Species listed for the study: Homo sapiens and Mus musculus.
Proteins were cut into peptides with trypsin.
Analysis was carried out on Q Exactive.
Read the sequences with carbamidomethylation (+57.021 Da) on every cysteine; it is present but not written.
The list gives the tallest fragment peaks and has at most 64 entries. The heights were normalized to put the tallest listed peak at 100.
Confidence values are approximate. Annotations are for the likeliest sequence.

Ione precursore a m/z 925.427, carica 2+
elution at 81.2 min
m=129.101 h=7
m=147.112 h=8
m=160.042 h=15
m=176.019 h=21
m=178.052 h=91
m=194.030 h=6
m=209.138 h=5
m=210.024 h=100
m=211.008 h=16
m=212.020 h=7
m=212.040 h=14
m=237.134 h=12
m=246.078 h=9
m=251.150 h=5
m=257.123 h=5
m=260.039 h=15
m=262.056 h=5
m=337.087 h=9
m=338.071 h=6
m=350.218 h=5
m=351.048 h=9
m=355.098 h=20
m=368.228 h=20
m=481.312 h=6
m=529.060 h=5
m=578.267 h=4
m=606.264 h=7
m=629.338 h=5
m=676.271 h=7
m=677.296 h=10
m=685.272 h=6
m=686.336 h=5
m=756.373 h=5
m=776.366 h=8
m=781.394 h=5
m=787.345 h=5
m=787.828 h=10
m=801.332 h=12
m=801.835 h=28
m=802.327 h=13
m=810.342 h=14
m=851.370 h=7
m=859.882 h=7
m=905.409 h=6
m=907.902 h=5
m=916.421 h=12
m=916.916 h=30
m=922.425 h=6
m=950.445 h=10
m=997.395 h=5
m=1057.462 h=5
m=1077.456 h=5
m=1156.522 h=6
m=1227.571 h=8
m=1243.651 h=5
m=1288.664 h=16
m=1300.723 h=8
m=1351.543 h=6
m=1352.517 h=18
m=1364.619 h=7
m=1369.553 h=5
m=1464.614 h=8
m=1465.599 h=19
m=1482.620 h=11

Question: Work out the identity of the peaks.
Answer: [(368.228, "y3 +HVL"), (481.312, "y4 +I"), (756.373, "y6 +CD"), (1057.462, "y9 +EGD"), (1156.522, "y10 +V"), (1227.571, "y11 +A"), (1364.619, "y12 +H"), (257.123, "b2 +QQ"), (922.425, "b8"), (1369.553, "b12"), (685.272, "b12++"), (1482.620, "b13 +I"), (810.342, "b14++ +H"), (859.882, "b15++ +V"), (350.218, "y3-H2O"), (606.264, "b5-NH3"), (677.296, "b6-NH3"), (776.366, "b7-NH3"), (905.409, "b8-NH3"), (1077.456, "b10-NH3"), (1351.543, "b12-H2O"), (1352.517, "b12-NH3"), (676.271, "b12-H2O++"), (1464.614, "b13-H2O"), (1465.599, "b13-NH3"), (801.332, "b14-H2O++"), (801.835, "b14-NH3++"), (851.370, "b15-NH3++"), (916.421, "precursor-H2O++"), (916.916, "precursor-NH3++")]

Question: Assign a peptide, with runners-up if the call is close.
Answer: QQTQHAVEGDCDIHVL
How sure: high

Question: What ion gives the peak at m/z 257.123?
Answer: The m/z 257.123 peak is b2, meaning the first 2 residues (QQ), charge 1+.

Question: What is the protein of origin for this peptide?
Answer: Alpha-2-HS-glycoprotein (AHSG, P12763, Bos taurus), residues 104 to 119.